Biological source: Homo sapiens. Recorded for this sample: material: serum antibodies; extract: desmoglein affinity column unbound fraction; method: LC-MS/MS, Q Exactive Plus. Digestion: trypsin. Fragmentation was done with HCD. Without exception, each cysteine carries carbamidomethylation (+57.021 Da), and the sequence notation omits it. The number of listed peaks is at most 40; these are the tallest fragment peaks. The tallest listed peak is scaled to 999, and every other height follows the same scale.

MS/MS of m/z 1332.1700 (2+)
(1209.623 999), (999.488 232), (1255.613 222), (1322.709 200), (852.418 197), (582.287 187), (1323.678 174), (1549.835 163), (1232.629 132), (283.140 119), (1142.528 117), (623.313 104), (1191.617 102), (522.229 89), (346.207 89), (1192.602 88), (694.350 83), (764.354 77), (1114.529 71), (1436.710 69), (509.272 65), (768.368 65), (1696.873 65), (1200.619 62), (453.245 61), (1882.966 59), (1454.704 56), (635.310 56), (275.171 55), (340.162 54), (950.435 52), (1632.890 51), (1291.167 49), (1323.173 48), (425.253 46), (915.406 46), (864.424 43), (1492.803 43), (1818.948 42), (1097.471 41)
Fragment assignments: 275.171 is y2 +QK; 346.207 is y3 +A; 509.272 is y4 +Y; 623.313 is y5 +N; 694.350 is y6 +A; 852.418 is y8 +GT; 999.488 is y9 +F; 1209.623 is y11 +PI; 1322.709 is y12 +I; 1492.803 is y14 +GI; 1549.835 is y15 +G; 1696.873 is y16 +M[Oxidation]; 1882.966 is y17 +W; 1232.629 is y23++; 1454.704 is b14; 1191.617 is y11-H2O; 1192.602 is y11-NH3; 1818.948 is y17-CH4SO; 1200.619 is y23-CH4SO++; 522.229 is b6-NH3; 635.310 is b7-NH3; 764.354 is b8-NH3; 950.435 is b9-NH3; 1097.471 is b10-NH3; 1436.710 is b14-H2O; 283.140 is int(PGQ); 340.162 is int(PGQG); 453.245 is int(PGQGL); 582.287 is int(PGQGLE)
Best hit: QAPGQGLEWM[Oxidation]GGIIPIFGTANYAQK, probability 99%
Calculated monoisotopic mass: 2662.3214 Da
Error: +1.5 ppm
Share of listed intensity explained: 80%
Bond coverage: 14 of 24
Precursor neutral mass: 2662.325 Da
Residues the ladder does not order: Q1-A2, P3-E8, G12-I13, P15-I16, G18-T19, Q24-K25